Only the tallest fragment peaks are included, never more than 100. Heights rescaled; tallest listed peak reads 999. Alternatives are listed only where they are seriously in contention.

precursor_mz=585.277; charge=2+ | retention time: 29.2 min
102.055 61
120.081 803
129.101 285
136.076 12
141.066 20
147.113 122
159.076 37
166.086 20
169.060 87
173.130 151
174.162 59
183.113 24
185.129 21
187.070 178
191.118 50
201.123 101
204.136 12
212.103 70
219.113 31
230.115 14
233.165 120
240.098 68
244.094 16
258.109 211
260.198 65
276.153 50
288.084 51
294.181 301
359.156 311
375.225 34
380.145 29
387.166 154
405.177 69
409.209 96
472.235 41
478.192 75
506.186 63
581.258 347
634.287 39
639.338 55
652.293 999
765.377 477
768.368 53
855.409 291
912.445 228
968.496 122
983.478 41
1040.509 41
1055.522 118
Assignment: EGAFIAGDDFK, probability 0.99
Modified residues: none | Chemical formula: C53H76N12O18 | Theoretical neutral mass: 1168.5401 Da | Backbone bonds with an ion: 9 of 10 | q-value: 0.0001 | Residues the ladder does not order: G7-D8
Identified fragments:
ion	m/z
a1	102.055
imm(F)	120.081
y1-H2O	129.101
y1	147.113
a2	159.076
b2-H2O	169.060
int(IA)	185.129
b2	187.070
int(AF-CO)	191.118
int(AF)	219.113
a3	230.115
b3-H2O	240.098
int(AGD)	244.094
b3	258.109
int(GDD)	288.084
y2	294.181
b4-H2O	387.166
b4	405.177
y3	409.209
y5	581.258
y6-H2O	634.287
y6	652.293
y7	765.377
y8	912.445
y9	983.478
y10	1040.509
Probable second peptide in the scan: LSISETYDLK, 2+, precursor 584.81. Ions: b2 201.123, y2 260.198, y3 375.225, y5 639.338, y7 855.409, y8 968.496, y9 1055.522

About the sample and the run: Cleaved with trypsin.